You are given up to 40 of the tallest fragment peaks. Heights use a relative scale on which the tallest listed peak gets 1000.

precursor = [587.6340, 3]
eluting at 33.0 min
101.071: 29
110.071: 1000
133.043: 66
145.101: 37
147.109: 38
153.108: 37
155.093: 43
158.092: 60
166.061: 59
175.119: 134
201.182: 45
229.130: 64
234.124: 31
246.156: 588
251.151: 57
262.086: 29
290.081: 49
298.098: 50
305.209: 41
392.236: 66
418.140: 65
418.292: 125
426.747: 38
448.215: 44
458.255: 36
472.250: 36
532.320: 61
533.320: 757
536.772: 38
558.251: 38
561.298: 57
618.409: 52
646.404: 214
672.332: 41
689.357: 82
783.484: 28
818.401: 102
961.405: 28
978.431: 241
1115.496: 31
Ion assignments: y1 +R (175.119), y2 +A (246.156), y4 +SD (448.215), y5 +L (561.298), y6 +Q (689.357), y7 +E (818.401), y8 +C[Carbamidomethyl] (978.431), y9 +H (1115.496), y9(2+) (558.251), b1 +[iTRAQ8plex]-L (418.292), b2 +D (533.320), b3 +I (646.404), b4(2+) +H (392.236), b5(2+) +C[Carbamidomethyl] (472.250), b6(2+) +E (536.772), y1-NH3 (158.092), y2-NH3 (229.130), y6-NH3 (672.332), y8-NH3 (961.405), a3 (618.409), internal IH (251.151), internal C[Carbamidomethyl]E-CO (262.086), internal C[Carbamidomethyl]E (290.081), internal HC[Carbamidomethyl] (298.098), internal C[Carbamidomethyl]EQ (418.140), Imm-Q (101.071), Imm-H (110.071), Imm-C(cam) (133.043)
First choice: [iTRAQ8plex]-LDIHC[Carbamidomethyl]EQLSDAR
Reliability: 99%
Also possible: none in contention
Monoisotopic mass: 1759.8830 Da
Precursor error: -1.6 ppm
Intensity explained: 89%
Backbone bonds with an ion: 10 of 11
Neutral mass: 1759.880 Da

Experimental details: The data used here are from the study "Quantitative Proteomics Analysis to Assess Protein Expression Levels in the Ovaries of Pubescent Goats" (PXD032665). Biological source: Capra hircus. Sample conditions: strain: Anhui white goat; material: ovary; itraq mix: prepubertal and pubertal ovaries. The proteins were cleaved with trypsin. The data come from Q Exactive HF.